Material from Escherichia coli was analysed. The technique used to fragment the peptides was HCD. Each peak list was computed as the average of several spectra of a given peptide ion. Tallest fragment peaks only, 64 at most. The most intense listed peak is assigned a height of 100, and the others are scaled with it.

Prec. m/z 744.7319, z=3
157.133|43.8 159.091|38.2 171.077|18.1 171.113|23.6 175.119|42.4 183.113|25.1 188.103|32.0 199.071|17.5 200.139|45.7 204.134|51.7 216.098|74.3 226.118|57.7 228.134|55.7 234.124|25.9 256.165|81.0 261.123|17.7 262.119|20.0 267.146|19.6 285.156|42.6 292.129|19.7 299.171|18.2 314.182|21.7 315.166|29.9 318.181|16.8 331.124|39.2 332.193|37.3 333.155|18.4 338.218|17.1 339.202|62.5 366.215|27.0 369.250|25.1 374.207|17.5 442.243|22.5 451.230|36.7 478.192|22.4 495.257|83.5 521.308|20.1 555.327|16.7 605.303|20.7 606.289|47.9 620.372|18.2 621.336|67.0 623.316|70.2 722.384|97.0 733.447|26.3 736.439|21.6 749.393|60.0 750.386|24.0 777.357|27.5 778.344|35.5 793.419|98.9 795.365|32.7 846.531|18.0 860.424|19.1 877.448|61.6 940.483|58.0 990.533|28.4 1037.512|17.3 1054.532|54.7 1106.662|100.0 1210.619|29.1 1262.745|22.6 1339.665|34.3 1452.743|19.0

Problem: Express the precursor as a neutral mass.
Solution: It is 2231.174 Da, since (m/z − 1.00728) × 3 gives that value.

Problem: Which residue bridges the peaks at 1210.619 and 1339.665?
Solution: The step is 129.046; glutamate (E) has residue mass 129.043 and matches it.

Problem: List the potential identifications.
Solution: AIALWPQLEGYLQQGIFER
Match probability: 99%

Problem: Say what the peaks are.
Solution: 256.165 b(3); 621.336 y(5); 339.202 internal-PQL; 877.448 y(7); 749.393 y(6); 226.118 y(3)^2; 157.133 a(2); 175.119 y(1); 159.091 Imm-W; 451.230 y(3); 1339.665 y(11); 1210.619 y(10); 990.533 y(8); 369.250 b(4); 750.386 y(6) iso1; 860.424 y(7)-NH3; 1452.743 y(12); 299.171 internal-QGI; 318.181 internal-GIF; 555.327 b(5)

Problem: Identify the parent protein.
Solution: Flagellum-specific ATP synthase (fliI, P52612), residues 421 to 439.

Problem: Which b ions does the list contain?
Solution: b3, b4 and b5.

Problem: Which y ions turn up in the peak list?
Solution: y1, y3, y5, y6, y7, y8, y10, y11 and y12.